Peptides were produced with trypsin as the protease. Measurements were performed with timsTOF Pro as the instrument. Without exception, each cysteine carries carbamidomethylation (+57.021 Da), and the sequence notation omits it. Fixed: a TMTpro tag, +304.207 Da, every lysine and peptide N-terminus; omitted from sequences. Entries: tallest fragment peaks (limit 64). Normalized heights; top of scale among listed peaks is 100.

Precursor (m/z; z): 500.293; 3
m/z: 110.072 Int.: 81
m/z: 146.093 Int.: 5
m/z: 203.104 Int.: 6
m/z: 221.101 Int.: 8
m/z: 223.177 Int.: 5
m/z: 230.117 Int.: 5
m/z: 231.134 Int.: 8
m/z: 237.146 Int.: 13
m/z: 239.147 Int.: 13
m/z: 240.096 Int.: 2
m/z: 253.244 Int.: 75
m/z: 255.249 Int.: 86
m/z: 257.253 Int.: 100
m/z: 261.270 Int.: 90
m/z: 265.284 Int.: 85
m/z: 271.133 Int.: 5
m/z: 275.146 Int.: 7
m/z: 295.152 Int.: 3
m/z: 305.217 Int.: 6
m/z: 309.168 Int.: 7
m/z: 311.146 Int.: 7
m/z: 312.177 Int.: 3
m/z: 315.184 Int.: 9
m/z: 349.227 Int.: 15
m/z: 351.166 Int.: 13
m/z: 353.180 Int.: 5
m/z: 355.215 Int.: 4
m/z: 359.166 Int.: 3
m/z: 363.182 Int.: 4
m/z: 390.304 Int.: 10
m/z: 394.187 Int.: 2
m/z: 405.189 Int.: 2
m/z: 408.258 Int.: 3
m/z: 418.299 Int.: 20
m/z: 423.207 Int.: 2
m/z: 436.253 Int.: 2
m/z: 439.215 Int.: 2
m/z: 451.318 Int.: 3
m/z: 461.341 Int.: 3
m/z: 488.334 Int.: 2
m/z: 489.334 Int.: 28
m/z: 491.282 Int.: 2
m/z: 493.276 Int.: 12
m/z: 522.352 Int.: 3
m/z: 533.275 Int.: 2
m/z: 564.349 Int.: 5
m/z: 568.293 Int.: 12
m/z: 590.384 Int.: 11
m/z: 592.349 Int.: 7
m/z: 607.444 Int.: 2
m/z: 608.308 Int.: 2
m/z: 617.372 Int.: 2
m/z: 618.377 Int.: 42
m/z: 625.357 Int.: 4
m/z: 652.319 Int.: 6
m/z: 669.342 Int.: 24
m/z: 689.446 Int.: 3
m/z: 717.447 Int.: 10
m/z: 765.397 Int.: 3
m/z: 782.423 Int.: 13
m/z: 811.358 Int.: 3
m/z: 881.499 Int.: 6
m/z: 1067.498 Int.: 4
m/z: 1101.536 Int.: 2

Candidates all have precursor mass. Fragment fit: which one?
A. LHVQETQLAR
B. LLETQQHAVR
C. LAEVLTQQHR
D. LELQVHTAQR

Candidate C. Counting the matched b and y ions gives 1 for A, 1 for B, 9 for C and 1 for D.

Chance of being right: 0.99
Fragment matches:
| m/z | ion |
|---|---|
| 110.072 | H immonium |
| 618.377 | b3 |
| 489.334 | b2 |
| 669.342 | y5 |
| 418.299 | b1 |
| 782.423 | y6 |
| 568.293 | y4 |
| 590.384 | a3 |
| 390.304 | a1 |
| 717.447 | b4 |
| 652.319 | y5-NH3 |
| 881.499 | y7 |
| 295.152 | y2-NH3 |
| 765.397 | y6-NH3 |
| 312.177 | y2 |
| 461.341 | a2 |
| 689.446 | a4 |
| 423.207 | y3-NH3 |